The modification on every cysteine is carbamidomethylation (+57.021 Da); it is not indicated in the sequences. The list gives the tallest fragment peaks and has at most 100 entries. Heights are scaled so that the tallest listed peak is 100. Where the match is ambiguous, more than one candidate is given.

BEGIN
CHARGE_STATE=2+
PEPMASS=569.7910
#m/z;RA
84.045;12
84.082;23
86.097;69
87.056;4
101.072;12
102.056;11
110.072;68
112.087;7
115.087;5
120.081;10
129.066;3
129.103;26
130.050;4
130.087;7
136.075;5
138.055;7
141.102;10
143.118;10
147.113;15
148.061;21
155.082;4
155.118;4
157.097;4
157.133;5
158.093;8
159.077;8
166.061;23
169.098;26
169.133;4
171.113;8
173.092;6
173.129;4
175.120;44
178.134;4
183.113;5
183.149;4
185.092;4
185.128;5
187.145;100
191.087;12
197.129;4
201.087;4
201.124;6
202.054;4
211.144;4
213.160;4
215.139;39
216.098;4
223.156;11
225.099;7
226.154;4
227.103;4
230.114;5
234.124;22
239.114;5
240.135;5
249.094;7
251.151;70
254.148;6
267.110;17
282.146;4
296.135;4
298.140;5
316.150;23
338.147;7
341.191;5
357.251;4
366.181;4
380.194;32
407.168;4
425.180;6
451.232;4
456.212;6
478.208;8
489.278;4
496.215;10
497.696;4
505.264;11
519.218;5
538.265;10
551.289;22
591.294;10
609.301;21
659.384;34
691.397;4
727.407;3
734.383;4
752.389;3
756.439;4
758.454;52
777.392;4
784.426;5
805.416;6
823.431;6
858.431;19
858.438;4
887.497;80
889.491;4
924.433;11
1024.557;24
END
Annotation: {"Imm-E-18": 84.045, "Imm-L/I": 86.097, "Imm-E": 102.056, "Imm-H": 110.072, "y1-18": 130.050, "y1": 148.061, "a2": 187.145, "b2-18": 197.129, "y2-18": 201.087, "b2": 215.139, "APA internal": 240.135, "HSA internal": 296.135, "y3-18": 298.140, "y3": 316.150, "AEH internal": 338.147, "AEHS internal": 425.180, "IAEH internal": 451.232, "y5-18": 456.212, "b7-18": 734.383, "b7": 752.389, "b8-18": 805.416, "b8": 823.431, "y9": 924.433}
Putative peptide: TLIAEHSAPAE (90%)
Modified residues: none
Molecular formula: C49H79N13O18
Matched intensity: 32%
Cleavages seen: 4 of 10
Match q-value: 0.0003
From protein: [acyl-carrier-protein] S-malonyltransferase (fabD, A0ABY3Z7P4)
Location: 303-313
Protein's organism: Streptomyces rimosus
Stretches of unproven order: T1-L2, I3-S7, P9-A10

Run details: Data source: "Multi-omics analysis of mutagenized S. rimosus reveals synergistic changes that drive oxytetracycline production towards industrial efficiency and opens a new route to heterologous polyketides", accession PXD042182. Species: Streptomyces rimosus subsp. rimosus. Recorded for this sample: material: cells. Cleaved with trypsin. Acquisition instrument: Q Exactive HF. Fragment peaks have been charge-reduced to 1+ wherever their charge could be determined.